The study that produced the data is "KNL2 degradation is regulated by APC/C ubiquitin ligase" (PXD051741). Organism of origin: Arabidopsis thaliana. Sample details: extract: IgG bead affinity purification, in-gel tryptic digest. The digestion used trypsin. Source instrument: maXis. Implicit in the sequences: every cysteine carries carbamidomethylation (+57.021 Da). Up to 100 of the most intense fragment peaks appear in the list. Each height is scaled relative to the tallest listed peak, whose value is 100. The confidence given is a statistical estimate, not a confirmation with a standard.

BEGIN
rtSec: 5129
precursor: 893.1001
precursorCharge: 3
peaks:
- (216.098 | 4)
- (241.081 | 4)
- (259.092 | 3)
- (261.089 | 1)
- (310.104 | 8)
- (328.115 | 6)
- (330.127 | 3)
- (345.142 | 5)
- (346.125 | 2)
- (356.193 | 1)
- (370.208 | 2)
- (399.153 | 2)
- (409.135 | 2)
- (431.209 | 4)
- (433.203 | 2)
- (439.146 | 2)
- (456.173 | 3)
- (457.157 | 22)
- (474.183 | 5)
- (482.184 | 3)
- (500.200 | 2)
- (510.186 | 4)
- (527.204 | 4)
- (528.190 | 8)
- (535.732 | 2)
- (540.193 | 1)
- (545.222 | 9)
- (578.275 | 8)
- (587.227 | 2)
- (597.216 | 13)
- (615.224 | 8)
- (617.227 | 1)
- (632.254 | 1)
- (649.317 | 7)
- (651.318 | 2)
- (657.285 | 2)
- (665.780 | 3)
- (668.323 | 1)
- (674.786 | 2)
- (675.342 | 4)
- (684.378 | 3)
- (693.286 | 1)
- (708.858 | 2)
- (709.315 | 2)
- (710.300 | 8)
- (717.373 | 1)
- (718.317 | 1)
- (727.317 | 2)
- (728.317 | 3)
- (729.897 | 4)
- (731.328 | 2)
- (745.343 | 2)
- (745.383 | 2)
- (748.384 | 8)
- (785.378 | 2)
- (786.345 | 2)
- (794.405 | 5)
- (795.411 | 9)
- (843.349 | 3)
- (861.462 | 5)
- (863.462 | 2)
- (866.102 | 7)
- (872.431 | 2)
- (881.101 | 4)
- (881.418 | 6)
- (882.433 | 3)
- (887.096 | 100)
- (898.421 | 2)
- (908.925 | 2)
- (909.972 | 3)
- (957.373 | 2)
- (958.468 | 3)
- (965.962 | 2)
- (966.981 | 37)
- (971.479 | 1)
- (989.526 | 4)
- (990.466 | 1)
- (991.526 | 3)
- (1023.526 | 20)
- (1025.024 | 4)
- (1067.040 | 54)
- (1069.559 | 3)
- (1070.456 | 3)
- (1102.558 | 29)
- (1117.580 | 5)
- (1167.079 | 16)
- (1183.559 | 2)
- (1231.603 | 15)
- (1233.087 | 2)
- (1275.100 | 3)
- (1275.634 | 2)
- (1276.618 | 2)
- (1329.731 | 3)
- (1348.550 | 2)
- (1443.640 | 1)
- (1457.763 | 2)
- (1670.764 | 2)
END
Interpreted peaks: 887.096 (p-18(3+)), 1067.040 (y18(2+)), 966.981 (y16(2+)), 1102.558 (y19(2+)), 457.157 (b4-17), 1023.526 (y17(2+)), 1167.079 (y20(2+)), 1231.603 (y21(2+)), 795.411 (y13(2+)), 545.222 (b5), 578.275 (y4), 528.190 (b5-17), 615.224 (b6-17), 748.384 (y6), 649.317 (y5), 328.115 (b3-17), 1117.580 (y9), 474.183 (b4), 861.462 (y7), 345.142 (b3), 989.526 (y8), 527.204 (b5-18), 241.081 (internal EE-18), 431.209 (y3), 729.897 (y12(2+)), 216.098 (b2), 259.092 (internal EE), 728.317 (b7-17), 330.127 (internal EEA), 1275.100 (y22(2+)), 1070.456 (b10-18), 1329.731 (y11), 843.349 (b8-17), 456.173 (b4-18), 991.526 (y17-64(2+)), 958.468 (y16-17(2+)), 745.343 (b7), 370.208 (internal QQI), 1183.559 (b21-18(2+)), 957.373 (b9-18), 727.317 (b7-18), 1348.550 (b12), 346.125 (internal SEE), 1670.764 (b15-18), 632.254 (b6), 261.089 (internal ME), 1443.640 (b13-18), 356.193 (internal VQQ)
Sequence: QSEEASIDDLMELVQQIVAFHM[Oxidation]K - 99%
Modifications: oxidation on M22
Theoretical neutral mass: 2676.2775 Da
Precursor error: +0.4 ppm
Matched intensity: 77%
Bond coverage: 17 of 22
Source protein: 26S proteasome non-ATPase regulatory subunit 2 homolog A (RPN1A, Q9SIV2)
Position in protein: 170-192
Organism: Arabidopsis thaliana
Order not fixed by the main ion series: D8-L10, L13-V14, H21-K23